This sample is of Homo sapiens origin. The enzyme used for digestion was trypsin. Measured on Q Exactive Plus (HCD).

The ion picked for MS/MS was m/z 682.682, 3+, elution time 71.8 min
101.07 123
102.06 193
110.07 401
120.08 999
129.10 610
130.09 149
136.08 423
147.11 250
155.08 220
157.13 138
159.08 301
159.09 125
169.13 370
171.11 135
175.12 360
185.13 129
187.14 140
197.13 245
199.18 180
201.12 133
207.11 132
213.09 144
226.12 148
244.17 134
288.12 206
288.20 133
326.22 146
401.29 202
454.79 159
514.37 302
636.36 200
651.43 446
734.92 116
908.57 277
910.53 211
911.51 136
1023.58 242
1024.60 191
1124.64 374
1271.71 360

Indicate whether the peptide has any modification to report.
Yes. Reportable: oxidation on M4.

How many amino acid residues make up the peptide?
A total of 19 residues.

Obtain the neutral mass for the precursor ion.
2045.024 Da, calculated as (m/z − 1.00728) × 3.

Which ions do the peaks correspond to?
102.06 immonium E, 110.07 immonium H, 120.08 immonium F, 155.08 internal-GP, 159.08 b2, 169.13 internal-PV-CO, 171.11 internal-GI, 175.12 y1, 197.13 internal-PV, 288.12 b3, 288.20 y2, 326.22 y5²⁺, 401.29 y3, 454.79 y8²⁺, 514.37 y4, 636.36 y11²⁺, 651.43 y5, 908.57 y8, 1023.58 y9, 1124.64 y10, 1271.71 y11

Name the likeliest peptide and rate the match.
1. TGEM(+15.99)SGPVFTDSGIHIILR	almost certain

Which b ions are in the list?
b2 and b3.